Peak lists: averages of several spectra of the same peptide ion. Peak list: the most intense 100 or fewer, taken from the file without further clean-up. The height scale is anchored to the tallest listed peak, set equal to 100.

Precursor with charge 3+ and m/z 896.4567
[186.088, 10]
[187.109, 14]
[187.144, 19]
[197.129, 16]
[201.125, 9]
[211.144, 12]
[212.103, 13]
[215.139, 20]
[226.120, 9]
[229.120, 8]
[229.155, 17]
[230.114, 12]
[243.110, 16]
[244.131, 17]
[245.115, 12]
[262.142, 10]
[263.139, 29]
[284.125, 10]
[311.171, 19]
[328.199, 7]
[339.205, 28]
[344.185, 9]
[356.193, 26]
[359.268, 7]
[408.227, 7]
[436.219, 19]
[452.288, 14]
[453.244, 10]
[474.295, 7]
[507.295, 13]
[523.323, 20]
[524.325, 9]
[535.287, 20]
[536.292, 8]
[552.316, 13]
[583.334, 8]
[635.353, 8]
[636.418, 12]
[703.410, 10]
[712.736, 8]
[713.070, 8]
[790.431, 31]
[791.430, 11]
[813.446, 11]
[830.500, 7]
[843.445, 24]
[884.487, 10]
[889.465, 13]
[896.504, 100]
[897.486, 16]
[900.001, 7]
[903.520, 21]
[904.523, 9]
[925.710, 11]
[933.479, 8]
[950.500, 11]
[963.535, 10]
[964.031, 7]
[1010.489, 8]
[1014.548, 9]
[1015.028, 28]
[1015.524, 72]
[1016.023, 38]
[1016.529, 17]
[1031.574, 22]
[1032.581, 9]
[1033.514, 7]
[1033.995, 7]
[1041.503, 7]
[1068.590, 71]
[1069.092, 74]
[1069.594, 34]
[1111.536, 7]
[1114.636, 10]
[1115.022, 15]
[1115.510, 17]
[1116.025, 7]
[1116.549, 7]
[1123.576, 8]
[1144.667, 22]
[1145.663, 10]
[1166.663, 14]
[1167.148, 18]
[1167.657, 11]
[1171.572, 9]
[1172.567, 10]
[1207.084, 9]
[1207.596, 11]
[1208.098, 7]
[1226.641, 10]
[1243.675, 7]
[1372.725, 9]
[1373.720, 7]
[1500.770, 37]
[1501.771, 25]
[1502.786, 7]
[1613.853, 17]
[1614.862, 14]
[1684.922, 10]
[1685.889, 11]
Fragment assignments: 262.142 = y2 | 703.410 = y6 | 790.431 = y7 | 903.520 = y8 | 1031.574 = y9 | 1144.667 = y10 | 187.109 = b2 | 244.131 = y2-H2O | 245.115 = y2-NH3 | 1014.548 = y9-NH3 | 507.295 = y9-H2O^2 | 791.430 = y7 13C | 904.523 = y8 13C | 1032.581 = y9 13C | 1145.663 = y10 13C
Proposed sequence: SVSPGMSNDALNQEILQISSQLLDK
Confidence: 0.90
Other possibilities: none
Mods: none | Molecular formula: C113H191N31O42S | Bond coverage: 7 of 24

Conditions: The sample comes from Escherichia coli. Fragmentation: HCD.